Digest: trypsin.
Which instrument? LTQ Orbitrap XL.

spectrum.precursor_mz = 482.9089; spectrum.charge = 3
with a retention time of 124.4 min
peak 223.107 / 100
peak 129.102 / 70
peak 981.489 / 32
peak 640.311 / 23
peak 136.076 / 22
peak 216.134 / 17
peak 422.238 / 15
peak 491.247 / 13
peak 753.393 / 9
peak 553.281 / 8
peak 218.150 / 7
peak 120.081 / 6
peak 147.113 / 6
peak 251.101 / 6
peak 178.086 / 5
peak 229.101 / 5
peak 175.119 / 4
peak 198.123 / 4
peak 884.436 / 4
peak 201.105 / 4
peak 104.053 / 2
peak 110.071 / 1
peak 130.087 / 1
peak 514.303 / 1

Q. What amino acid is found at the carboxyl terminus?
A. K (lysine).

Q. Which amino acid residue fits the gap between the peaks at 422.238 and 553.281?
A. The step is 131.043; methionine (M) has residue mass 131.040 and matches it.

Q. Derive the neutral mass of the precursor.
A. (m/z − 1.00728) × 3 = 1445.705 Da.

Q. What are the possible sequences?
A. SYSKPMLSMGFAK (prob. 0.99)

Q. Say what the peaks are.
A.
104.053 immonium M
120.081 immonium F
129.102 y1-H2O
130.087 y1-NH3
136.076 immonium Y
147.113 y1
198.123 SK-H2O internal
201.105 PM-CO internal
216.134 SK internal
218.150 y2
223.107 a2
229.101 PM internal
251.101 b2
422.238 y4
491.247 y9++
553.281 y5
640.311 y6
753.393 y7
884.436 y8
981.489 y9

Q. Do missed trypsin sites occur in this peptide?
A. None were missed.

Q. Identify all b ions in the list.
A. b2.